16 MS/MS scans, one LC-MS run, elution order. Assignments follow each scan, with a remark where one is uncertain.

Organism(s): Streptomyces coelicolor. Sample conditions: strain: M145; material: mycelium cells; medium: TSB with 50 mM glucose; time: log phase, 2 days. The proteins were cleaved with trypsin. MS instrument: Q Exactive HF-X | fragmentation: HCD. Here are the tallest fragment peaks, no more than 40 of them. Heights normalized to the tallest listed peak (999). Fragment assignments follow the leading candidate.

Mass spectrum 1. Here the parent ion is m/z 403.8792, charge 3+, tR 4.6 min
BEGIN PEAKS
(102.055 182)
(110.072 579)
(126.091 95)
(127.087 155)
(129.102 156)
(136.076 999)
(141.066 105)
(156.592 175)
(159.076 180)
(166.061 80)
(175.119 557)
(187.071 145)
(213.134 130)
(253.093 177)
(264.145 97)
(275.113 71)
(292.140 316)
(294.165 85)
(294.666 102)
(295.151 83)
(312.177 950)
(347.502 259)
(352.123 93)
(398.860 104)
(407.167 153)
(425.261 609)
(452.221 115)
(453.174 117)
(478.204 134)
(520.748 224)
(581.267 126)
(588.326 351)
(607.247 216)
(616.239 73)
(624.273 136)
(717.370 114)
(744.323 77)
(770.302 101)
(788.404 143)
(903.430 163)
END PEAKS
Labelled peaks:
187.071 → b2
159.076 → a2
102.055 → imm E
110.072 → imm H
126.091 → imm K(ac)-NH3
Peptide: ADAEKHIAGGAK[+42.0106] - tentative, 45% or ADAEK[+42.0106]HIAGGAK - speculative, 15%
Neutral mass: 1208.616 Da

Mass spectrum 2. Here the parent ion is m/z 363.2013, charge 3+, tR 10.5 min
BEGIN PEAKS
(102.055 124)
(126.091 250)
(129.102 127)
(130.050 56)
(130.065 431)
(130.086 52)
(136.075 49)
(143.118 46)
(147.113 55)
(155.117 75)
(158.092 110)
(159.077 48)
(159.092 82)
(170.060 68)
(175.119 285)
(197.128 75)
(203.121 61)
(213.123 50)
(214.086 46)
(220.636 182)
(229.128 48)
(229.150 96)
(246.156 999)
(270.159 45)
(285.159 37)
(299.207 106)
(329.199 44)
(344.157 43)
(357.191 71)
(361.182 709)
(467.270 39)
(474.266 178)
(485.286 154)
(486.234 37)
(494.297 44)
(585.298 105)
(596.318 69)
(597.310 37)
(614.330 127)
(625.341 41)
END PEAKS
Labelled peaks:
175.119 → y1
246.156 → y2
361.182 → y3
474.266 → y4
299.207 → b2
485.286 → b3
614.330 → b4
158.092 → y1-NH3
229.128 → y2-NH3
344.157 → y3-NH3
585.298 → y5-H2O
596.318 → b4-H2O
329.199 → int. K[+42.0106]W-CO
357.191 → int. K[+42.0106]W
486.234 → int. K[+42.0106]WE
102.055 → imm E
126.091 → imm K(ac)-NH3
143.118 → imm K(ac)
159.092 → imm W
Peptide: KK[+42.0106]WELDAR - good, 90% or K[+42.0106]KWELDAR - speculative, 10%
Precursor error: -0.1 ppm
Bonds covered: 6 of 7
From protein: Sulfurtransferase (cysA, Q8CJU5)
Neutral mass: 1086.582 Da

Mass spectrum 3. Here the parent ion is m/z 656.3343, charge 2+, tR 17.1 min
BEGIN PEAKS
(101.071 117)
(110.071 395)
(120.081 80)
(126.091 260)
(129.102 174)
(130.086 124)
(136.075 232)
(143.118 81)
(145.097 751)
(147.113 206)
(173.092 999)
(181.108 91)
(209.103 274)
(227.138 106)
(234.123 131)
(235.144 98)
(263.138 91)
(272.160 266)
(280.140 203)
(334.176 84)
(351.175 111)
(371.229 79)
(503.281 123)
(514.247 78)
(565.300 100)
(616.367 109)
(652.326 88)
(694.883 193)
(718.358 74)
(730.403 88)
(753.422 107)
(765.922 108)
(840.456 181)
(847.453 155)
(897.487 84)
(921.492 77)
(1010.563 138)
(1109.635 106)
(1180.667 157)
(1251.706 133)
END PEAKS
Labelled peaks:
147.113 → y1
652.326 → y5
921.492 → y7
129.102 → y1-H2O
130.086 → y1-NH3
234.123 → a2
101.071 → imm Q
120.081 → imm F
126.091 → imm K(ac)-NH3
136.075 → imm Y
143.118 → imm K(ac)
Peptide: NFEK[+42.0106]VYQDVK - good, 90%
Precursor error: +2.6 ppm
Bonds covered: 3 of 9
From protein: Secreted protein (SCO4472, Q9F2R7)
Neutral mass: 1310.654 Da

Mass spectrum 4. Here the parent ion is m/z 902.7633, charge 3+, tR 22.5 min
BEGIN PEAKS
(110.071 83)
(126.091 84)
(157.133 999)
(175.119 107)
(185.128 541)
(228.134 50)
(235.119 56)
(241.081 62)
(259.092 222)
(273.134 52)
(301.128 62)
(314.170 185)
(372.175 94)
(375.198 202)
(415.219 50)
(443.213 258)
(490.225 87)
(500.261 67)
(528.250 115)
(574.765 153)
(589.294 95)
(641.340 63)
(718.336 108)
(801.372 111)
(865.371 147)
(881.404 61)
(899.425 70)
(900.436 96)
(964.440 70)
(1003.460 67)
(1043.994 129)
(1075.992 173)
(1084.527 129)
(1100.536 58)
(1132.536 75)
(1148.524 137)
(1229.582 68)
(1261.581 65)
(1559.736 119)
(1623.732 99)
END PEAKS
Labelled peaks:
175.119 → y1
375.198 → y3
490.225 → y4
589.294 → y5
718.336 → y6
865.371 → y7
964.440 → y8
1148.524 → y10
574.765 → y10++
1623.732 → y14
1075.992 → y18++
1132.536 → y19++
1261.581 → y21++
185.128 → b2
314.170 → b3
443.213 → b4
801.372 → y7-CH4SO
900.436 → y8-CH4SO
1084.527 → y10-CH4SO
1559.736 → y14-CH4SO
1043.994 → y18-CH4SO++
1100.536 → y19-CH4SO++
1229.582 → y21-CH4SO++
157.133 → a2
415.219 → a4
228.134 → int. GK[+42.0106]
235.119 → int. HP
241.081 → int. EE-H2O
259.092 → int. EE
273.134 → int. YH-CO
301.128 → int. YH
372.175 → int. IEE
110.071 → imm H
126.091 → imm K(ac)-NH3
Peptide: AIEEIGK[+42.0106]YHPTYNPSVM[+15.9949]EVDAER - firm, 99%
Precursor error: +1.4 ppm
Bonds covered: 13 of 22
From protein: Small ribosomal subunit protein bS16 (rpsP, O69879)
Neutral mass: 2705.268 Da

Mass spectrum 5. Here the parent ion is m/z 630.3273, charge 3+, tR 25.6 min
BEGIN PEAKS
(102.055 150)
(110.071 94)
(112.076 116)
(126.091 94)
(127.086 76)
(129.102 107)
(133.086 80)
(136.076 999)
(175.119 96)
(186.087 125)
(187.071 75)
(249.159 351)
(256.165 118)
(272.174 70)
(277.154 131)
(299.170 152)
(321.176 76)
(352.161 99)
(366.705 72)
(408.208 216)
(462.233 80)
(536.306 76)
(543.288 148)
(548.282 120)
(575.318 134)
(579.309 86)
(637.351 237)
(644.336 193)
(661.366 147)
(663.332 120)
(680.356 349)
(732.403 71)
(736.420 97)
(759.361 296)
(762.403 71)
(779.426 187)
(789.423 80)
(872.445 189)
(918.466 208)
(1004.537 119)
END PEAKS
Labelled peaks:
175.119 → y1
543.288 → y5
644.336 → y6
759.361 → y7
872.445 → y8
352.161 → b3
548.282 → b5
661.366 → b6
732.403 → b7
366.705 → b7++
789.423 → b8
918.466 → b9
102.055 → imm E
110.071 → imm H
Peptide: HDVPVLAGEVIDTPEAAR - good, 90%
Precursor error: -4.7 ppm
Bonds covered: 11 of 17
From protein: Succinate--CoA ligase [ADP-forming] subunit beta 1 (sucC1, Q9KY56)
Neutral mass: 1887.960 Da

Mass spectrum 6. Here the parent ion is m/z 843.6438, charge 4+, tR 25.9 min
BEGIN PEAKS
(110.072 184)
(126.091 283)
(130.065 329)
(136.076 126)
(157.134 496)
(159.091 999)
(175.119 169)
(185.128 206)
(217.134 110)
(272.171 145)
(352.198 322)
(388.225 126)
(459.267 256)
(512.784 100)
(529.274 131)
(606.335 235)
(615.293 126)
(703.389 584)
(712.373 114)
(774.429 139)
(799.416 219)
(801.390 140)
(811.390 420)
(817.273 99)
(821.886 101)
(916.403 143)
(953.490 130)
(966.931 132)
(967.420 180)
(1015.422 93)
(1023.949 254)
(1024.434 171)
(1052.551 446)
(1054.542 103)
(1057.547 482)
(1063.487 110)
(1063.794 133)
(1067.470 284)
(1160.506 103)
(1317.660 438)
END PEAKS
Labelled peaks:
175.119 → y1
459.267 → y5
606.335 → y6
703.389 → y7
352.198 → y7++
774.429 → y8
1057.547 → y11
529.274 → y11++
1317.660 → y13
916.403 → y17++
966.931 → y18++
1023.949 → y19++
1067.470 → y20++
1160.506 → y21++
185.128 → b2
712.373 → b6
799.416 → b7
953.490 → b9
1052.551 → b10
157.134 → a2
110.072 → imm H
126.091 → imm K(ac)-NH3
136.076 → imm Y
159.091 → imm W
Peptide: ALGK[+42.0106]YHSPGVWSNTC[+57.0215]C[+57.0215]GHPYPGEAPFAAAAR - firm, 99%
Precursor error: +1.8 ppm
Bonds covered: 16 of 30
From protein: Isopentenyl-diphosphate Delta-isomerase (idi, Q9X7Q6)
Neutral mass: 3370.546 Da

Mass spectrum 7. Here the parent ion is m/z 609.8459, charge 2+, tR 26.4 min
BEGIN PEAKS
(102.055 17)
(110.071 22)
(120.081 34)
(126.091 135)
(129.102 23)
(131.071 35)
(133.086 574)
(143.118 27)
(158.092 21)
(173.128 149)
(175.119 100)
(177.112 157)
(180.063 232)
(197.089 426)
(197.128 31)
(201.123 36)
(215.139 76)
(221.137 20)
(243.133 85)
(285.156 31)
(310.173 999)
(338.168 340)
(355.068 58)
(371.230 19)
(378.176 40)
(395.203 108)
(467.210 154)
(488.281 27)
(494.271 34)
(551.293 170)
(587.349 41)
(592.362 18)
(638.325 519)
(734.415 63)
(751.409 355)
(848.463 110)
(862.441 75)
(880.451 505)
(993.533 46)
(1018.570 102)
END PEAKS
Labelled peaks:
175.119 → y1
488.281 → y4
587.349 → y5
734.415 → y6
848.463 → y7
1018.570 → y8
201.123 → b2
371.230 → b3
158.092 → y1-NH3
173.128 → a2
102.055 → imm E
120.081 → imm F
126.091 → imm K(ac)-NH3
143.118 → imm K(ac)
Peptide: TVK[+42.0106]NFVELAR - good, 90%
Precursor error: +0.3 ppm
Bonds covered: 6 of 9
From protein: Peptidyl-prolyl cis-trans isomerase (SCO3856, Q9XA08)
Neutral mass: 1217.677 Da

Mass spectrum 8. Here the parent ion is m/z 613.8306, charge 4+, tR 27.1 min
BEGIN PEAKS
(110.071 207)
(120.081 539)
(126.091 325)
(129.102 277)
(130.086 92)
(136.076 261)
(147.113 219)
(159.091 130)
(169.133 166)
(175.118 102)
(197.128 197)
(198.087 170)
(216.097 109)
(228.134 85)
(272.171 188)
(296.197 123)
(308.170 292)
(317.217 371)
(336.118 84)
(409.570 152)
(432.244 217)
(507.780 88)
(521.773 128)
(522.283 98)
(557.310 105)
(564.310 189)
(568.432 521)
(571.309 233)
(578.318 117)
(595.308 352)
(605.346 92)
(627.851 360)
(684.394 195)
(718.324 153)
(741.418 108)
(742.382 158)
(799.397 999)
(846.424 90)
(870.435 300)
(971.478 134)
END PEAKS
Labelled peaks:
147.113 → y1
317.217 → y3
432.244 → y4
595.308 → y5
742.382 → y6
799.397 → y7
870.435 → y8
971.478 → y9
308.170 → b2
718.324 → b6
846.424 → b7
521.773 → b9++
571.309 → b10++
627.851 → b11++
684.394 → b12++
741.418 → b13++
129.102 → y1-H2O
130.086 → y1-NH3
169.133 → int. PV-CO
197.128 → int. PV
198.087 → int. NT-H2O
216.097 → int. NT
228.134 → int. LN
296.197 → int. PVV
336.118 → int. YDG
110.071 → imm H
120.081 → imm F
126.091 → imm K(ac)-NH3
136.076 → imm Y
Peptide: K[+42.0106]HGHTDKPVVLLNTAGFYDGLK - firm, 98%
Precursor error: +0.9 ppm
Bonds covered: 15 of 21
From protein: Cytokinin riboside 5'-monophosphate phosphoribohydrolase (SCO5491, Q9Z588)
Neutral mass: 2451.293 Da

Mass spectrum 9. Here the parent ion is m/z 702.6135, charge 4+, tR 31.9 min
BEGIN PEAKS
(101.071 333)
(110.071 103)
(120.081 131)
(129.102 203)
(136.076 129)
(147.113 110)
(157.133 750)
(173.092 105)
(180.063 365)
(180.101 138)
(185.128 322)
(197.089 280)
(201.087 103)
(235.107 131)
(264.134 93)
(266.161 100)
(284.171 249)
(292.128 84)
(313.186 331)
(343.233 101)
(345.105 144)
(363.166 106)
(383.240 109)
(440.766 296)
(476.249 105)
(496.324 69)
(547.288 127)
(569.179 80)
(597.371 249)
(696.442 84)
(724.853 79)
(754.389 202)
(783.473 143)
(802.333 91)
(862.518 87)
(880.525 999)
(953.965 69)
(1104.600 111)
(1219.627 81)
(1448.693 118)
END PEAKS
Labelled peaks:
147.113 → y1
754.389 → y6
201.087 → b2
129.102 → y1-H2O
173.092 → a2
110.071 → imm H
120.081 → imm F
136.076 → imm Y
Peptide: AELAKHHVSVLWSDYFK[+42.0106]PPHFEK - speculative, 30% or AELAK[+42.0106]HHVSVLWSDYFKPPHFEK - speculative, 30%
Neutral mass: 2806.425 Da

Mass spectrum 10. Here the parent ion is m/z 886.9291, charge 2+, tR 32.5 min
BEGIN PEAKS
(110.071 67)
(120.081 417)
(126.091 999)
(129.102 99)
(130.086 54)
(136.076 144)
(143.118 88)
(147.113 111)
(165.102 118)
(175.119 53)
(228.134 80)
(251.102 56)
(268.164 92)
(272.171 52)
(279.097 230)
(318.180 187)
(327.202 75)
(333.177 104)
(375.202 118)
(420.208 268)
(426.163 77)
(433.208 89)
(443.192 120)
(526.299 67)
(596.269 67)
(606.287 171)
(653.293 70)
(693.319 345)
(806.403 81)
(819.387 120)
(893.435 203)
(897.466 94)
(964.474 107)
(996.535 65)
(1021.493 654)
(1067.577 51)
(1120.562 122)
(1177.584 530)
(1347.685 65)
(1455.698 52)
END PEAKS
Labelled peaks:
147.113 → y1
333.177 → y3
420.208 → y4
606.287 → y5
693.319 → y6
806.403 → y7
893.435 → y8
964.474 → y9
1021.493 → y10
1120.562 → y11
1177.584 → y12
1347.685 → y13
279.097 → b2
426.163 → b3
596.269 → b4
653.293 → b5
129.102 → y1-H2O
130.086 → y1-NH3
251.102 → a2
228.134 → int. K[+42.0106]G
318.180 → int. FK[+42.0106]
327.202 → int. K[+42.0106]GV
375.202 → int. FK[+42.0106]G
433.208 → int. DFK[+42.0106]
120.081 → imm F
126.091 → imm K(ac)-NH3
136.076 → imm Y
143.118 → imm K(ac)
Peptide: YDFK[+42.0106]GVGASISWSGEK - firm, 99%
Precursor error: +1.1 ppm
Bonds covered: 13 of 15
From protein: Nucleotide-binding protein SCO4614 (SCO4614, Q9F2U7)
Neutral mass: 1771.844 Da

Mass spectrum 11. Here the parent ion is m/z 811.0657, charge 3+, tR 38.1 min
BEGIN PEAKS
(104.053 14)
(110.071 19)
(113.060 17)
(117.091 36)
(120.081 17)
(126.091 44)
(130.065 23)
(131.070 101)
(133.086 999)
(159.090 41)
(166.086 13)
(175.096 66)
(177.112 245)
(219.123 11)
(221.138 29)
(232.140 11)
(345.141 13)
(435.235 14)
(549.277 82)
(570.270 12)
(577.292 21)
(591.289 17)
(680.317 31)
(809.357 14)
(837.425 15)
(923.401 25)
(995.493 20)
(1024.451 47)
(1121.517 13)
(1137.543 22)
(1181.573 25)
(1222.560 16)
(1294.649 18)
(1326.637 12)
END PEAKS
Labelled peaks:
232.140 → y2
549.277 → y5
680.317 → y6
809.357 → y7
923.401 → y8
1024.451 → y9
1137.543 → y10
570.270 → b4
837.425 → b7
995.493 → b9
1181.573 → b10
591.289 → b10++
1294.649 → b11
345.141 → int. TNE
104.053 → imm M
110.071 → imm H
120.081 → imm F
126.091 → imm K(ac)-NH3
159.090 → imm W
Peptide: FK[+42.0106]DHPAVTGWLITNEMPGYGR - firm, 98%
Precursor error: -1.6 ppm
Bonds covered: 11 of 20
From protein: Glycoside hydrolase family 5 domain-containing protein (SCO0457, Q9RL30)
Neutral mass: 2430.175 Da

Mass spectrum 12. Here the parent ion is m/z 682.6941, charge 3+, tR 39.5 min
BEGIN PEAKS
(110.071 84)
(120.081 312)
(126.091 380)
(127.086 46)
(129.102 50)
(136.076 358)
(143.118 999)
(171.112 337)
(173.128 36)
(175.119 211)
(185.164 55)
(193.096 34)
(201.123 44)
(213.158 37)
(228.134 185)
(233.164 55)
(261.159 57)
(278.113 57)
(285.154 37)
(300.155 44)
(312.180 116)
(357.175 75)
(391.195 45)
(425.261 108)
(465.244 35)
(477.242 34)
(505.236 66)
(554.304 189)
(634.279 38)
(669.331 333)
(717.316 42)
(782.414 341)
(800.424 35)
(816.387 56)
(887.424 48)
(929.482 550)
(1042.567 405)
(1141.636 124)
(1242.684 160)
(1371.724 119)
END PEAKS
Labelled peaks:
175.119 → y1
312.180 → y2
425.261 → y3
554.304 → y4
669.331 → y5
782.414 → y6
929.482 → y7
465.244 → y7++
1042.567 → y8
1141.636 → y9
1242.684 → y10
1371.724 → y11
171.112 → b2
228.134 → b3
285.154 → b4
505.236 → b6
887.424 → b9-H2O
143.118 → a2
477.242 → a6
173.128 → int. TV-CO
185.164 → int. VL-CO
201.123 → int. TV
213.158 → int. VL
233.164 → int. LF-CO
261.159 → int. LF
278.113 → int. GGY
300.155 → int. K[+42.0106]E
357.175 → int. GK[+42.0106]E
391.195 → int. YGK[+42.0106]
110.071 → imm H
120.081 → imm F
126.091 → imm K(ac)-NH3
136.076 → imm Y
Peptide: AVGGYGK[+42.0106]ETVLFLDEIHR - firm, 99%
Precursor error: +1.1 ppm
Bonds covered: 15 of 17
From protein: Replication-associated recombination protein A (SCO1506, Q9KXP4)
Neutral mass: 2045.060 Da

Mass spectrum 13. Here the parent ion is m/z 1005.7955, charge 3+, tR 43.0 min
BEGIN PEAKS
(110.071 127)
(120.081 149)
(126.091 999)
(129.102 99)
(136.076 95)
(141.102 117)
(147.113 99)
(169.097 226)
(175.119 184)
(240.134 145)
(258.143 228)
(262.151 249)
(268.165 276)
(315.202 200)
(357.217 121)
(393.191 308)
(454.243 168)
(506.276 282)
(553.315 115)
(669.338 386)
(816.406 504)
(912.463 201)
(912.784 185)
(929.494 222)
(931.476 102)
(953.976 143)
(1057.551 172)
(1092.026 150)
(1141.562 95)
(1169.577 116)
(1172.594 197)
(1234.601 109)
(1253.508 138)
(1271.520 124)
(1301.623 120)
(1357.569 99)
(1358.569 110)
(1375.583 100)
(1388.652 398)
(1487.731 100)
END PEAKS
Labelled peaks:
175.119 → y1
262.151 → y2
393.191 → y3
506.276 → y4
669.338 → y5
816.406 → y6
929.494 → y7
1057.551 → y8
1301.623 → y10
1388.652 → y11
1487.731 → y12
1141.562 → y19++
1271.520 → b12
912.463 → y7-NH3
1253.508 → b12-H2O
240.134 → int. SK[+42.0106]-H2O
258.143 → int. SK[+42.0106]
110.071 → imm H
120.081 → imm F
126.091 → imm K(ac)-NH3
136.076 → imm Y
Peptide: EDDVSMGHEATVSK[+42.0106]VSEDQLFYLMSR - firm, 99%
Precursor error: +0.3 ppm
Bonds covered: 13 of 25
From protein: Fe-S cluster assembly protein SufB (SCO1925, Q9XAD1)
Neutral mass: 3014.365 Da

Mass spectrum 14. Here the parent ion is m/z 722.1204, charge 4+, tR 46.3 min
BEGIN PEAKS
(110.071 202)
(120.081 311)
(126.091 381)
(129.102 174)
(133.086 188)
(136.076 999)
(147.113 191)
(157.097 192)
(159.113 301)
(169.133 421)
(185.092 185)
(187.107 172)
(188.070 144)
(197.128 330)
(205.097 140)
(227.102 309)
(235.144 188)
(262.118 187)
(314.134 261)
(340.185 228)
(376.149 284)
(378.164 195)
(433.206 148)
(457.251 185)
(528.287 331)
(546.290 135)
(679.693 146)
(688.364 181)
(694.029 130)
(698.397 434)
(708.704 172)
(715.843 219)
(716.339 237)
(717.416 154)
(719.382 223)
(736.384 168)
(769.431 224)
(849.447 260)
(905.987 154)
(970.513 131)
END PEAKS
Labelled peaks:
457.251 → y4
528.287 → y5
698.397 → y7
769.431 → y8
378.164 → b3
719.382 → b6-H2O
235.144 → a2
110.071 → imm H
120.081 → imm F
126.091 → imm K(ac)-NH3
136.076 → imm Y
Peptide: VYDVFLGGK[+42.0106]DHYPADLAAAAAGLAANPR - tentative, 60%
Neutral mass: 2884.452 Da

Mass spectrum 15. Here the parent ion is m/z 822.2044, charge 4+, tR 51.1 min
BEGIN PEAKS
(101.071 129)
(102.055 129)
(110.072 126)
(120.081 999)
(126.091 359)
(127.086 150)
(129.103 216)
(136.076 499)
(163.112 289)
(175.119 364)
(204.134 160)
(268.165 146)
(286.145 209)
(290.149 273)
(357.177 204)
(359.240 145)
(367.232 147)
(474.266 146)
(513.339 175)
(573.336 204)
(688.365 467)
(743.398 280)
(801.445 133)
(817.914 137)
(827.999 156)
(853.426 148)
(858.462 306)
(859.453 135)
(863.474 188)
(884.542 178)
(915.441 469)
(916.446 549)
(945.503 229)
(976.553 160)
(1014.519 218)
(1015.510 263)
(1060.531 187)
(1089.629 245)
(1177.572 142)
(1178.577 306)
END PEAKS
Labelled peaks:
175.119 → y1
359.240 → y3
474.266 → y4
573.336 → y5
688.365 → y6
801.445 → y7
858.462 → y8
945.503 → y9
1060.531 → y10
863.474 → b7
976.553 → b8
1089.629 → b9
827.999 → b14++
884.542 → b15++
101.071 → imm Q
102.055 → imm E
110.072 → imm H
126.091 → imm K(ac)-NH3
Peptide: HEILQLELLK[+42.0106]PKVAILDETDSGLDVDALR - tentative, 55% or HEILQLELLKPK[+42.0106]VAILDETDSGLDVDALR - tentative, 45%
From protein: ABC transporter ATP-binding subunit (SCO1922, Q9XAD4)
Neutral mass: 3284.788 Da

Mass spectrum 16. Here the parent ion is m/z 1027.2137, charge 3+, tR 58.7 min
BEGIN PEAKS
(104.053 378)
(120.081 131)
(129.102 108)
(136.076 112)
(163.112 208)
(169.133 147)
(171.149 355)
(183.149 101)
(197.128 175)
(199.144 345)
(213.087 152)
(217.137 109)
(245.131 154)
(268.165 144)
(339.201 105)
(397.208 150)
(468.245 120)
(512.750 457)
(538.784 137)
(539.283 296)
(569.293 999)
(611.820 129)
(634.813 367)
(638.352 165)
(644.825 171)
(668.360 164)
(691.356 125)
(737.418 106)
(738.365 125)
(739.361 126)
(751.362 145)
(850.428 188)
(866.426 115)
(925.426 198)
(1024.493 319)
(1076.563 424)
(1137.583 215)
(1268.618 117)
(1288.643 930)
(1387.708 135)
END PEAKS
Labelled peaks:
738.365 → y6
866.426 → y7
1076.563 → y9
538.784 → y9++
1288.643 → y11
644.825 → y11++
1387.708 → y12
199.144 → b2
737.418 → b8
129.102 → y1-H2O
171.149 → a2
268.165 → int. PVA
339.201 → int. PIQ
397.208 → int. PVAE
468.245 → int. PVAEA
539.283 → int. PIQAE
638.352 → int. PIQAEV
104.053 → imm M
136.076 → imm Y
Peptide: VVPVAEAAAEADVIMILVPDPIQAEVYEK - good, 90%
Precursor error: -0.2 ppm
Bonds covered: 7 of 28
Neutral mass: 3078.619 Da